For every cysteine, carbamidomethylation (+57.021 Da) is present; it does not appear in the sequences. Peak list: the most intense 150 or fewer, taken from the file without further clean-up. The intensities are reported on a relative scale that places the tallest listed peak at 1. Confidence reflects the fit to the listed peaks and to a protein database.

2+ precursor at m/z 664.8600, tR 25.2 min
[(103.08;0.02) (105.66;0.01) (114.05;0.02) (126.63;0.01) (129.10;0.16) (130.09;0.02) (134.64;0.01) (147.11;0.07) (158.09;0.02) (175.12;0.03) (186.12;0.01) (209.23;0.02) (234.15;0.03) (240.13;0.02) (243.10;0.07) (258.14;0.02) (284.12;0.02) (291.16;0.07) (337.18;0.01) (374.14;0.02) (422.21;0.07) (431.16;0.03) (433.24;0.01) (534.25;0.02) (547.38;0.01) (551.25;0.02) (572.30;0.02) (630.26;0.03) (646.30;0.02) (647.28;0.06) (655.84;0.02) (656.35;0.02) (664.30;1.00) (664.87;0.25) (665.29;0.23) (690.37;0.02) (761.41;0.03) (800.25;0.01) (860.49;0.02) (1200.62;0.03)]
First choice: KGPGEVAGTVTGQK
Match probability: 0.99
Monoisotopic mass: 1327.7096 Da
Error: -3.1 ppm
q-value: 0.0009
Protein: N(6)-adenosine-methyltransferase catalytic subunit METTL3 (METTL3, Q86U44)
Protein's organism: Homo sapiens
Precursor neutral mass: 1327.705 Da
Residues the ladder does not order: P3-E5, G8-V10, T11-Q13
Fragment assignments: 129.10 y1-H2O | 130.09 y1-NH3 | 147.11 y1 | 186.12 b2 | 258.14 y2-NH3 | 284.12 internal-PGE | 337.18 y7-NH3^2 | 433.24 y4 | 572.30 y12^2 | 655.84 p-H2O^2 | 656.35 p-H2O^2 13C | 690.37 y7 | 761.41 y8 | 860.49 y9 | 1200.62 y13

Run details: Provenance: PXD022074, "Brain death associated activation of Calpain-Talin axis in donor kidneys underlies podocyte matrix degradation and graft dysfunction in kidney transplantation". Source species: Homo sapiens. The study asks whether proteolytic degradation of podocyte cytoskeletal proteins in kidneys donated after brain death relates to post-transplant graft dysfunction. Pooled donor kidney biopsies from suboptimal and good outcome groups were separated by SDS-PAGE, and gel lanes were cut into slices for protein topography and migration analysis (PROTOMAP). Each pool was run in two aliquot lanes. Conditions of this sample: run type: fraction series; material: kidney cortex biopsy, pooled; fraction: gel slice 11. Proteins were proteolysed with trypsin. Acquired on Q Exactive HF.